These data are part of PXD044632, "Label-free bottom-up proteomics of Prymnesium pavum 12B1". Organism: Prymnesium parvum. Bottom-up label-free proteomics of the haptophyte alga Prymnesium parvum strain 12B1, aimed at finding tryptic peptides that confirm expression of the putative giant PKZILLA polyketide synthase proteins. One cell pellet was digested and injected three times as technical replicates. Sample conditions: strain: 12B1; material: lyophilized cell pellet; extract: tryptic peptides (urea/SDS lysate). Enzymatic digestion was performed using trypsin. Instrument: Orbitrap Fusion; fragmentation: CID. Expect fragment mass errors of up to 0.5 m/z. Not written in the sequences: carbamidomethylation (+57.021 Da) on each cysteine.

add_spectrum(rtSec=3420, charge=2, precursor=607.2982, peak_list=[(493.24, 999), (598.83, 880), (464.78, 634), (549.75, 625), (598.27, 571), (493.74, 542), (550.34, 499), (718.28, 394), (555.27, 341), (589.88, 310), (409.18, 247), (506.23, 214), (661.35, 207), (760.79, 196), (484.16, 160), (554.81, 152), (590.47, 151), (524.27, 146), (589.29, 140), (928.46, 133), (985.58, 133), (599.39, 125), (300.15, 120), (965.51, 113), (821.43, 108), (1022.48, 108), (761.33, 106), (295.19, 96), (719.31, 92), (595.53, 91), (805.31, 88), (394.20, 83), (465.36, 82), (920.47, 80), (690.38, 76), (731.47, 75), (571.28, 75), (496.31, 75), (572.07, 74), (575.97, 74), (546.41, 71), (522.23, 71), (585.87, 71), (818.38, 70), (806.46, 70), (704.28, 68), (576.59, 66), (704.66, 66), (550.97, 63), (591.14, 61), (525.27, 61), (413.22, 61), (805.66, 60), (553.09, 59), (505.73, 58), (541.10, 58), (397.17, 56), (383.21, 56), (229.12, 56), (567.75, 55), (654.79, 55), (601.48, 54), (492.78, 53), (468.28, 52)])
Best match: DLGPLGHDYAR [confident, 99%]
Chemical formula: C53H80N16O17 | Share of listed intensity explained: 44% | Bond coverage: 8 of 10 | Protein: Cysteinyl-tRNA ligase anticodon binding domain-containing protein (AB1Y20_005677, A0AB34J786) | Residues: 342-352 | Neutral mass: 1212.582 Da
Peak assignments: 383.21 (b4), 409.18 (y3), 464.78 (y8++), 468.28 (a5), 493.24 (y9++), 496.31 (b5), 506.23 (y4-H2O), 524.27 (y4), 549.75 (y10++), 598.27 (parent-H2O++), 661.35 (y5), 690.38 (b7), 718.28 (y6), 719.31 (y6 M+1), 805.31 (b8), 928.46 (y8), 985.58 (y9)